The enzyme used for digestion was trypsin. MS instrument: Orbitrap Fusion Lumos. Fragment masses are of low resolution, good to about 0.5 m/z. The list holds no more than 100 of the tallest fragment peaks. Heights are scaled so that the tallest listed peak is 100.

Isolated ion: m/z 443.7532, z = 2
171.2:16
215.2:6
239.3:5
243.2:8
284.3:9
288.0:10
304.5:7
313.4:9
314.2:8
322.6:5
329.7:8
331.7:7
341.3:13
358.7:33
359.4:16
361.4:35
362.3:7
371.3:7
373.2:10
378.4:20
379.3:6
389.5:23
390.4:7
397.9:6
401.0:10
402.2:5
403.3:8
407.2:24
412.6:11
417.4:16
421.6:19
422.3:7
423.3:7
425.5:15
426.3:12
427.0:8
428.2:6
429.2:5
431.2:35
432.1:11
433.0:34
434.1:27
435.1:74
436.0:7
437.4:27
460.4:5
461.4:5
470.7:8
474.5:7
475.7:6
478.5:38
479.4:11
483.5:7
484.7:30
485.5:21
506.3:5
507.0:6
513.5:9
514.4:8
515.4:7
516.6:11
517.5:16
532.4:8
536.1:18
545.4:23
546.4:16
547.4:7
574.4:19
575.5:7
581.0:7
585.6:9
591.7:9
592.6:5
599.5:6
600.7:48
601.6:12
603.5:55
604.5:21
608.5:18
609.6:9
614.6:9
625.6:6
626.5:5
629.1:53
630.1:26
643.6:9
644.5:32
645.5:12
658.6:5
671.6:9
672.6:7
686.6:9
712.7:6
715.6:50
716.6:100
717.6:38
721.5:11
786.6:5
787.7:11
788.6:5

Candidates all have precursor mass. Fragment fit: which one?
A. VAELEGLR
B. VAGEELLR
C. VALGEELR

Result: C, VALGEELR. The number of matched b and y ions is 8 for A, 9 for B and 13 for C.

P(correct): 99%
Peak identities:
417.4: y3
603.5: y5
716.6: y6
358.7: y6^2
171.2: b2
284.3: b3
341.3: b4
435.1: parent-H2O^2
604.5: y5+i
717.6: y6+i